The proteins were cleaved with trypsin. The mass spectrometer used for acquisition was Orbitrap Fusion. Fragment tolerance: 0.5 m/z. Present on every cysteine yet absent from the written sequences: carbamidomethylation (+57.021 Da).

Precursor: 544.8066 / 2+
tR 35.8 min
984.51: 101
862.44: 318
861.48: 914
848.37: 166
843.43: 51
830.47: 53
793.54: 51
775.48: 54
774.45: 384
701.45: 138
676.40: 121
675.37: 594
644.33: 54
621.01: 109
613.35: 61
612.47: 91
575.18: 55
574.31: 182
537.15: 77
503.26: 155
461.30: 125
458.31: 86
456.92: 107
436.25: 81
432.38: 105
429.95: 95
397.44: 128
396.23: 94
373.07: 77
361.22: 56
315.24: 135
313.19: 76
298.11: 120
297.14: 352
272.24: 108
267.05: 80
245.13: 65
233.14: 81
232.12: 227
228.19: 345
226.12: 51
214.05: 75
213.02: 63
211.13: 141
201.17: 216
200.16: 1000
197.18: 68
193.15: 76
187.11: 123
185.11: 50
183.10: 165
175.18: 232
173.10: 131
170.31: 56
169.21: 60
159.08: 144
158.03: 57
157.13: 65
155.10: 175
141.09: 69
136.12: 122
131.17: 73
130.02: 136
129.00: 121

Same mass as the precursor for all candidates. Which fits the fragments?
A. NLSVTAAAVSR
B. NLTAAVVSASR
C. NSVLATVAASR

A, sequence NLSVTAAAVSR.

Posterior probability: 99%
Assignments:
175.18 → y1
361.22 → y3
432.38 → y4
503.26 → y5
574.31 → y6
675.37 → y7
774.45 → y8
861.48 → y9
228.19 → b2
315.24 → b3
157.13 → y1-H2O
245.13 → y2-NH3
843.43 → y9-H2O
211.13 → b2-NH3
297.14 → b3-H2O
396.23 → b4-H2O
200.16 → a2
575.18 → y6 isotope
676.40 → y7 isotope
775.48 → y8 isotope
862.44 → y9 isotope